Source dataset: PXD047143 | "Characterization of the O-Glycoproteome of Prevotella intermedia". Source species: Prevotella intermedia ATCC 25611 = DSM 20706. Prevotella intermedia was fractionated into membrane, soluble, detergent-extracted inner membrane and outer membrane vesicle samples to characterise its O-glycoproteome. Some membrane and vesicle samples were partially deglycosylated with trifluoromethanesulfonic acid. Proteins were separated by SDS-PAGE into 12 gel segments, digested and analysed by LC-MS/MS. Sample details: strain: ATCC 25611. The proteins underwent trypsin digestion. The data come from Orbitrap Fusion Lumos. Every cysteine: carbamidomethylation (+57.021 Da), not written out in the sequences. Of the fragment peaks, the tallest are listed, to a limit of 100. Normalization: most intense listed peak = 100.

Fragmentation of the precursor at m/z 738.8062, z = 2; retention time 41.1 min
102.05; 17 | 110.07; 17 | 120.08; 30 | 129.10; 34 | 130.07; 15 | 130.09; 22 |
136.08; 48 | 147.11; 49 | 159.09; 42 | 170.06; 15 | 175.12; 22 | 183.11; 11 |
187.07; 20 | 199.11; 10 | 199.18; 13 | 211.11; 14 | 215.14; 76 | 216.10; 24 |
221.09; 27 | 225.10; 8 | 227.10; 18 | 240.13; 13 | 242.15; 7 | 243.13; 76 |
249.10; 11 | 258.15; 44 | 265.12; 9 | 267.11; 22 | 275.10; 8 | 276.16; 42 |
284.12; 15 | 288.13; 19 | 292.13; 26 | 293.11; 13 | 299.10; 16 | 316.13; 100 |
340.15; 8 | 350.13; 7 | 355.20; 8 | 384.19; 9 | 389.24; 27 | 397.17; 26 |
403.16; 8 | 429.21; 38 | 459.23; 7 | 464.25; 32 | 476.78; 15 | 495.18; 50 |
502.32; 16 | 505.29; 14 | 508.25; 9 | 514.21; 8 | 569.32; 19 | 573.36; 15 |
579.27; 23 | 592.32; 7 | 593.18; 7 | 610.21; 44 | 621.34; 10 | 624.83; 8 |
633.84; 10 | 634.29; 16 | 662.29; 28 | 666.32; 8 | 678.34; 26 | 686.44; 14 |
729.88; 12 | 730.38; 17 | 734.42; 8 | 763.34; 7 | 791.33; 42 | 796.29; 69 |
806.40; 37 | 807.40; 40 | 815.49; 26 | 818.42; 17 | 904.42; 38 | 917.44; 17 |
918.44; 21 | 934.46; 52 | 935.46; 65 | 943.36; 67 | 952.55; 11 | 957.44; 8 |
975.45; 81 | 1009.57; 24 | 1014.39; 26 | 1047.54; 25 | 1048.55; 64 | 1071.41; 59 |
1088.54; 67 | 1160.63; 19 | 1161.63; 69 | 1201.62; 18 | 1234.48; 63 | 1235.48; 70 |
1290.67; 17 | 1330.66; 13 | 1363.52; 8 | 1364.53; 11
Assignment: IEYGAFWDCCR - 0.99
PTMs: only the fixed ones
Explained intensity: 31%
Bonds covered: 9 of 10
Protein match: Leucine-rich repeat domain-containing protein (CTI18_11975, A0A2G8I7W8)
Protein positions: 131-141
Order not shown by the fragments: none
Assigned peaks: 243.13 = b2, 215.14 = a2, 1235.48 = y9+i, 796.29 = y5, 943.36 = y6, 1234.48 = y9, 1071.41 = y8, 495.18 = y3, 136.08 = imm. Y, 610.21 = y4, 159.09 = imm. W, 120.08 = imm. F, 292.13 = internal-YGA, 1014.39 = y7, 175.12 = y1, 102.05 = imm. E, 1364.53 = y10+i, 1363.52 = y10, 593.18 = y4-NH3, 350.13 = internal-EYG
Probable second peptide in the scan: WELLQQVDTSTR [z=2] - 316.13 = b2, 429.21 = b3, 464.25 = y4, 579.27 = y5, 678.34 = y6, 806.40 = y7, 934.46 = y8, 1047.54 = y9, 1160.63 = y10